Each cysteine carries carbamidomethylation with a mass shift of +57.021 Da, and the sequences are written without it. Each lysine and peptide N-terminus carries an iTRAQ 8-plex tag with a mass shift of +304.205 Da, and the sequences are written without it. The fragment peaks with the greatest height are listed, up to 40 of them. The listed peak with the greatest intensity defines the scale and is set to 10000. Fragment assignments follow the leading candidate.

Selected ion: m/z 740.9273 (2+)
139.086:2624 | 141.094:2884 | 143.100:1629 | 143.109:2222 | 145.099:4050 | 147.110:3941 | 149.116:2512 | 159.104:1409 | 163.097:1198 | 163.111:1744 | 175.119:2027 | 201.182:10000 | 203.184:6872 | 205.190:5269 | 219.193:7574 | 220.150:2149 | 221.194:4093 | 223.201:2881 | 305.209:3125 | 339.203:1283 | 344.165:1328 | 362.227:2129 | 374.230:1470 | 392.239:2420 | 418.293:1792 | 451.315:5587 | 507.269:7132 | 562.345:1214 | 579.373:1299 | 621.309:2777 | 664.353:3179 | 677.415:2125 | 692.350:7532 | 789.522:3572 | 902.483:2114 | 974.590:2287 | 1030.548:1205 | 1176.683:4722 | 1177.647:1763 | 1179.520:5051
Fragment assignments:
  692.35 b5+
  507.27 b2+
  451.32 y1+
  664.35 a5+
  305.21 tag ion
  621.31 b4+
  392.24 b1+
  974.59 y7+
  902.48 b7+
  579.37 y2+
  339.20 int. PIQ
  562.35 y2-NH3+
  1030.55 b8+
Assignment: SDGGAPIQK
Match probability: 99%
Modified residues: only the fixed ones
Molecular formula: C50[13C]14H109N17[15N]2O20
Theoretical neutral mass: 1479.8507 Da
Error: -7.2 ppm
Bonds covered: 6 of 8
Order taken from the database: P6-I7

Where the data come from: The sample originates from Penaeus vannamei. The protein sample was treated with trypsin for digestion. The data come from Q Exactive HF.